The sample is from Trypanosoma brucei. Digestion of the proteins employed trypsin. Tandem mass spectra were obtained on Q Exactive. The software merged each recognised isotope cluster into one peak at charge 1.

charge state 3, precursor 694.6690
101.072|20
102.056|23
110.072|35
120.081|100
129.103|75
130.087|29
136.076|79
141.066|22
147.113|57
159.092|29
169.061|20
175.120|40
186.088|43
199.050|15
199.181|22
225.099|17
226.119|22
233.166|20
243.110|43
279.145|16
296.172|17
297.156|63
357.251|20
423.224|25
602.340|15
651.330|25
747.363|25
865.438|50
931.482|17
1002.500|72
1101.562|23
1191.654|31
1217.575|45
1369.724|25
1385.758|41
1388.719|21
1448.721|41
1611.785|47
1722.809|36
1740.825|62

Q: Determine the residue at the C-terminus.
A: Lysine (K).

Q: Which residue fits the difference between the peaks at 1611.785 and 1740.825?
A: The gap equals 129.040 and corresponds to glutamate (E), which has a residue mass of 129.043.

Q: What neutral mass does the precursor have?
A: 2080.985 Da. Working: subtract the proton mass 1.00728 from the m/z, then multiply by 3.

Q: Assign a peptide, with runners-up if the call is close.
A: {"ANGVEYFAEVHSQQVFEK": "99%"}

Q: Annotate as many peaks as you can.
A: imm. F 120.081, imm. Y 136.076, y1-H2O 129.103, y8 1002.500, y14 1740.825, y1 147.113, y7 865.438, y13 1611.785, b2 186.088, b3 243.110, y12 1448.721, y14-H2O 1722.809, imm. H 110.072, y1-NH3 130.087, y3 423.224, y11^2 651.330, imm. E 102.056, y9 1101.562, b2-NH3 169.061, imm. Q 101.072, b3-H2O 225.099

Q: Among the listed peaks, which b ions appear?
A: b2 and b3.

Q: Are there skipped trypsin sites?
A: None present.

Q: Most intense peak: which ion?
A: m/z 120.081 = imm. F; the immonium ion of phenylalanine.